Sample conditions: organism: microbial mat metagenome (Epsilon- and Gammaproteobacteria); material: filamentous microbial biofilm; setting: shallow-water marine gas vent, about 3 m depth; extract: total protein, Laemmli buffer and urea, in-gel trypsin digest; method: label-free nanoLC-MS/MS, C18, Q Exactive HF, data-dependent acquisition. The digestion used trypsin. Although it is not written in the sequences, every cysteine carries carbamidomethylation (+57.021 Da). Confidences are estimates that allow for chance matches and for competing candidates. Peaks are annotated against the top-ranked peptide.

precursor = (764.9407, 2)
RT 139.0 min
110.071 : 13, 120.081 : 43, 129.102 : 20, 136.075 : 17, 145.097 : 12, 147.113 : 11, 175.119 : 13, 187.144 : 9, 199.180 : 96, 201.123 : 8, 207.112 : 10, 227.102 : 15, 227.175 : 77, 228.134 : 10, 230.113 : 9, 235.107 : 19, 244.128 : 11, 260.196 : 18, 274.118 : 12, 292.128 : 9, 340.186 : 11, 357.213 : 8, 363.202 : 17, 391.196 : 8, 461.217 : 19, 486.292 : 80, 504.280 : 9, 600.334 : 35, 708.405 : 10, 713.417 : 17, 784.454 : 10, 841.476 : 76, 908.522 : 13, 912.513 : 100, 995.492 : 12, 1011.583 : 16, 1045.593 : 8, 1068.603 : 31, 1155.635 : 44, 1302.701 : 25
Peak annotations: y1 at 147.113, y2 at 260.196, y4 at 486.292, y5 at 600.334, y6 at 713.417, y7 at 784.454, y8 at 841.476, y9 at 912.513, y10 at 1011.583, y11 at 1068.603, y12 at 1155.635, y13 at 1302.701, b2 at 227.175, y1-18 at 129.102, a2 at 199.180, int FS-28 at 207.112, int PE at 227.102, int IN at 228.134, int FS at 235.107, int SGV at 244.128, int FSG-18 at 274.118, int FSG at 292.128, int PEL at 340.186, int FSGV at 391.196, F immonium at 120.081
Top candidate: LLFSGVAGAINPELK
Est. probability: 99%
Elemental formula: C71H117N17O20
Calculated monoisotopic mass: 1527.8661 Da
Intensity explained: 82%
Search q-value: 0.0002
Observed mass: 1527.867 Da